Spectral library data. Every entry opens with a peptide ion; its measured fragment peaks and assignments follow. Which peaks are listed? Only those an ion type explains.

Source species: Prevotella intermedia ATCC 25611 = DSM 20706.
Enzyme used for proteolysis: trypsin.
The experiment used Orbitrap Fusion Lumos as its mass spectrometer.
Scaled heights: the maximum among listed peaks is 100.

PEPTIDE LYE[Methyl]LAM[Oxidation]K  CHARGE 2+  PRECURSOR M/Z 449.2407
84.080 (8) (immonium K-NH3)
86.096 (85) (immonium L/I)
129.102 (23) (y1-H2O)
130.086 (7) (y1-NH3)
136.075 (100) (immonium Y)
147.112 (15) (y1)
185.129 (4) (int LA)
219.079 (5) (int AM[Oxidation])
229.154 (5) (int E[Methyl]L-CO)
230.150 (9) (y2-CH4SO)
249.159 (84) (a2)
257.149 (8) (int E[Methyl]L)
277.154 (21) (b2)
279.133 (5) (int YE[Methyl]-CO)
294.148 (21) (y2)
301.186 (11) (y3-CH4SO)
307.129 (8) (int YE[Methyl])
328.186 (8) (int E[Methyl]LA)
365.185 (24) (y3)
414.270 (16) (y4-CH4SO)
420.211 (8) (b3)
478.269 (20) (y4)
557.330 (37) (y5-CH4SO)
603.319 (5) (y5-H2O)
621.328 (34) (y5)
720.391 (22) (y6-CH4SO)
784.391 (19) (y6)
Probability correct: 0.90

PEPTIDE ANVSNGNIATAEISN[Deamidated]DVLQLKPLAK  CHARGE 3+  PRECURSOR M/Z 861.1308
129.102 (6) (y1-H2O)
147.113 (5) (y1)
158.092 (5) (a2)
169.061 (16) (b2-NH3)
173.092 (5) (int AT)
186.087 (100) (b2)
187.107 (4) (int VS)
201.087 (5) (int AE)
218.150 (7) (y2)
242.150 (5) (int LQ)
257.161 (5) (a3)
285.156 (23) (b3)
286.114 (6) (int NGN)
302.135 (9) (int TAE)
318.093 (5) (int SN[Deamidated]D)
354.177 (4) (b4-H2O)
355.161 (6) (b4-NH3)
372.188 (6) (b4)
373.146 (5) (int SNGN)
373.172 (10) (int ATAE)
399.198 (4) (int NGNI)
410.276 (4) (y4-H2O)
428.286 (59) (y4)
468.219 (4) (b5-H2O)
469.204 (6) (b5-NH3)
486.230 (8) (b5)
556.381 (22) (y5)
620.369 (6) (y11(2+))
663.884 (10) (y12(2+))
669.465 (15) (y6)
720.426 (6) (y13(2+))
753.357 (9) (b8-NH3)
770.380 (6) (b8)
780.499 (6) (y7-NH3)
784.948 (4) (y14(2+))
797.523 (14) (y7)
820.465 (6) (y15(2+))
870.989 (8) (y16(2+))
906.508 (13) (y17(2+))
910.607 (16) (y8)
1009.675 (12) (y9)
1048.581 (4) (y20(2+))
1124.701 (15) (y10)
1140.611 (4) (y22-NH3(2+))
1149.119 (10) (y22(2+))
1239.728 (27) (y11)
1326.759 (54) (y12)
1439.843 (17) (y13)
1568.886 (12) (y14)
1639.923 (8) (y15)
1740.970 (10) (y16)
1812.005 (8) (y17)
Probability correct: 0.99